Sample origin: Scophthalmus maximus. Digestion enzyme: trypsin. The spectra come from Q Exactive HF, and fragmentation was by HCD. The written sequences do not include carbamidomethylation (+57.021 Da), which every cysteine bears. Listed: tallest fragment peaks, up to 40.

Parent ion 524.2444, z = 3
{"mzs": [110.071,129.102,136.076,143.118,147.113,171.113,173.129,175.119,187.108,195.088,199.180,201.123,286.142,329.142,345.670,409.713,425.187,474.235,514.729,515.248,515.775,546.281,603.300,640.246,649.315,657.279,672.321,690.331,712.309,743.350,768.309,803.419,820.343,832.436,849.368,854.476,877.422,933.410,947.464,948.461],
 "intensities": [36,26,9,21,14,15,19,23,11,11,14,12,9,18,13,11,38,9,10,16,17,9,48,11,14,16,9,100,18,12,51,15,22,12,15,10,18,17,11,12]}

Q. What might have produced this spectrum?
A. AVHCN(deam)GQISGSFHR (prob. 90%)

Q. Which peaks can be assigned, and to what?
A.
- 175.119: y(1)
- 546.281: y(4)
- 603.300: y(5)
- 690.331: y(6)
- 345.670: y(6)++
- 803.419: y(7)
- 171.113: b(2)
- 640.246: b(6)
- 768.309: b(7)
- 672.321: y(6)-H2O
- 143.118: a(2)
- 173.129: internal IS-CO
- 201.123: internal IS
- 110.071: Imm-H

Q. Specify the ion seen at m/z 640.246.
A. Peak at m/z 640.246, assigned b(6): the first 6 residues (AVHCNG), charge 1+.

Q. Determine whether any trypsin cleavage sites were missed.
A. It has none.